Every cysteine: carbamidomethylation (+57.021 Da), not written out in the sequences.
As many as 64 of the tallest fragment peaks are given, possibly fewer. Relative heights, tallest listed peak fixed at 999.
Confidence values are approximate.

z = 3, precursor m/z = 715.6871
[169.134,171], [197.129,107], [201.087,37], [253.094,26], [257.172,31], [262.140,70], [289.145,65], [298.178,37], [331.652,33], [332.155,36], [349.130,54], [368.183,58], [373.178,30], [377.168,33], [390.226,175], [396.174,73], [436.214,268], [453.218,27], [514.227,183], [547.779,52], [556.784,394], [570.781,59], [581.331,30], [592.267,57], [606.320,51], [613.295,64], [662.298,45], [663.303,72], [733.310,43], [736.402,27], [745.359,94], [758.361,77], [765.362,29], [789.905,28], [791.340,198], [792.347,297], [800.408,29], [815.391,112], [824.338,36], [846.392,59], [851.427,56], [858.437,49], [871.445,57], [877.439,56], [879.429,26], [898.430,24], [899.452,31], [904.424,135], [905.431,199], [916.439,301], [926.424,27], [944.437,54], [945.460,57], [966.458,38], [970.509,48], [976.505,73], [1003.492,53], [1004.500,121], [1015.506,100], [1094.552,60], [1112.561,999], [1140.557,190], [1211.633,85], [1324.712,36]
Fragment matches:
262.140	y2 +DK
377.168	y3 +D
514.227	y4 +H
613.295	y5 +V
815.391	y7 +TT
916.439	y8 +T
1015.506	y9 +V
1112.561	y10 +P
556.784	y10 2+
1211.633	y11 +V
606.320	y11 2+
1324.712	y12 +I
898.430	y8-H2O
1094.552	y10-H2O
547.779	y10-H2O 2+
169.134	int(VP-CO)
197.129	int(VP)
201.087	int(AE)
253.094	int(HD)
298.178	int(PVT)
Peptide: KGCFQAEIVPVTTTVHDDK (0.90)
PTMs: only the fixed ones
Formula: C93H149N25O31S
Mass error: -8.3 ppm
Explained intensity: 47%
Protein: 3-ketoacyl-CoA thiolase, peroxisomal (ACAA1, P09110)
Location: 216-234
Species: Homo sapiens
Neutral mass: 2144.039 Da

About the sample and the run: Species sampled: Homo sapiens. These are HCD spectra.